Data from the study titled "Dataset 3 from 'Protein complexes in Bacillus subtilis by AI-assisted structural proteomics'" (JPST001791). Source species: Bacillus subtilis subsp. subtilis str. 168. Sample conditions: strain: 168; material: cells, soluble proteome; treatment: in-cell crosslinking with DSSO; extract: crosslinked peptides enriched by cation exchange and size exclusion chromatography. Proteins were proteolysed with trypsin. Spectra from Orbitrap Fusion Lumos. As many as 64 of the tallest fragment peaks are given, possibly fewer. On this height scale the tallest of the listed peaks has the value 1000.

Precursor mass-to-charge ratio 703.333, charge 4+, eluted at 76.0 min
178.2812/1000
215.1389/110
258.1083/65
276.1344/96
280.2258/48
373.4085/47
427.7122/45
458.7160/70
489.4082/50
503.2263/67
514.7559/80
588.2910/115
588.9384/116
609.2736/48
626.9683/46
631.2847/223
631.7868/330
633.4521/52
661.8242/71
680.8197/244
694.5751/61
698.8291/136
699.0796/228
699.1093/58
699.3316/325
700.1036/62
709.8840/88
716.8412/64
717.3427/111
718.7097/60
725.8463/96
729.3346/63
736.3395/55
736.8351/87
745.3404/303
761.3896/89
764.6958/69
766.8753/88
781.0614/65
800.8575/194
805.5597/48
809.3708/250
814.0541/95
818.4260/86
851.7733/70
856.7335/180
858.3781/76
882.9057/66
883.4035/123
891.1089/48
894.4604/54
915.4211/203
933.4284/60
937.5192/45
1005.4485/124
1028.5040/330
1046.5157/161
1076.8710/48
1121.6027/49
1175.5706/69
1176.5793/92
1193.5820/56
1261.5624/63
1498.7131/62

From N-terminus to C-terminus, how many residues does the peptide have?
It contains 23 residues.

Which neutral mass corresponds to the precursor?
Multiplying (m/z − 1.00728) by 4 gives a neutral mass of 2809.303 Da.

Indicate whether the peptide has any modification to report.
The answer is no.

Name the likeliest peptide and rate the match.
1. ELEFREELFQEVGQAFEAEHNMK [high]

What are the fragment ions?
- y6, 729.33
- y7 +E, 858.38
- y8 +F, 1005.45
- y8^2, 503.23
- y11 +GQA, 1261.56
- y11^2, 631.28
- y12^2 +V, 680.82
- y13^2 +E, 745.34
- y14^2 +Q, 809.37
- y15^2 +F, 882.91
- y15^3, 588.94
- y19^3, 764.70
- y21^3 +EF, 856.73
- b7, 933.43
- b8 +L, 1046.52
- b9 +F, 1193.58
- b11^2 +QE, 725.85
- y13-18^2, 736.34
- y14-17^2, 800.86
- b7-18, 915.42
- b8-18, 1028.50
- b8-18^2, 514.76
- b9-18, 1175.57
- b9-18^2, 588.29
- b11-18^2, 716.84
- a2, 215.14
- precursor-18^4, 698.83
- precursor-17^4, 699.08
- internal QE, 258.11
- internal FQ, 276.13
- y11^2+i, 631.79
- precursor-17^4+i, 699.33
- b11-18^2+i, 717.34
- y13-18^2+i, 736.84
- y15^2+i, 883.40
- b9-18+i, 1176.58

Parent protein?
SPbeta prophage-derived aminoglycoside N(3')-acetyltransferase-like protein YokD (yokD, O32003), residues 215 to 237.

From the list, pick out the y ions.
y6, y7, y8, y11, y12, y13, y14, y15, y19 and y21.

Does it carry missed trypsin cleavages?
Yes, 1: after R5.